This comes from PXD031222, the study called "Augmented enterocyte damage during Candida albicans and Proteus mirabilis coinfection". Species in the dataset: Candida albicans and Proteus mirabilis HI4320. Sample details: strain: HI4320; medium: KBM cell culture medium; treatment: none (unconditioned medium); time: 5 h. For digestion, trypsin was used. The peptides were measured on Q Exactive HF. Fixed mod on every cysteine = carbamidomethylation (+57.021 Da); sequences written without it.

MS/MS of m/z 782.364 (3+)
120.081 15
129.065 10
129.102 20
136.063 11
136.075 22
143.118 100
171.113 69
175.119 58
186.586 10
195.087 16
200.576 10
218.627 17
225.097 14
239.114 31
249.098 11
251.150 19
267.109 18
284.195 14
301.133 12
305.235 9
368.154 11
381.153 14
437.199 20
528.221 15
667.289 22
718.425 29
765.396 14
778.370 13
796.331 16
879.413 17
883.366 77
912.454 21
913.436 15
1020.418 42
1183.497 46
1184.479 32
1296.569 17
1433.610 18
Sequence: AVLTHENFHLYHSETEMMR
Assignment confidence: high
Mods: none
Chemical formula: C102H153N29O31S2
Intensity explained: 76%
Bond coverage: 12 of 18
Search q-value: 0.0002
From protein: Glycine dehydrogenase (decarboxylating) (gcvP, B4F0N7)
Protein positions: 472-490
Species: Proteus mirabilis
Ions assigned: 175.119 [y1 +R] | 437.199 [y3 +MM] | 667.289 [y5 +TE] | 796.331 [y6 +E] | 883.366 [y7 +S] | 1020.418 [y8 +H] | 1183.497 [y9 +Y] | 1296.569 [y10 +L] | 1433.610 [y11 +H] | 171.113 [b2 +AV] | 284.195 [b3 +L] | 765.396 [b7] | 912.454 [b8 +F] | 143.118 [a2] | 225.097 [internal-HS] | 239.114 [internal-TH] | 249.098 [internal-HE-H2O] | 251.150 [internal-HL] | 267.109 [internal-HE] | 368.154 [internal-THE] | 381.153 [internal-HEN] | 528.221 [internal-HENF] | 120.081 [imm F] | 136.075 [imm Y]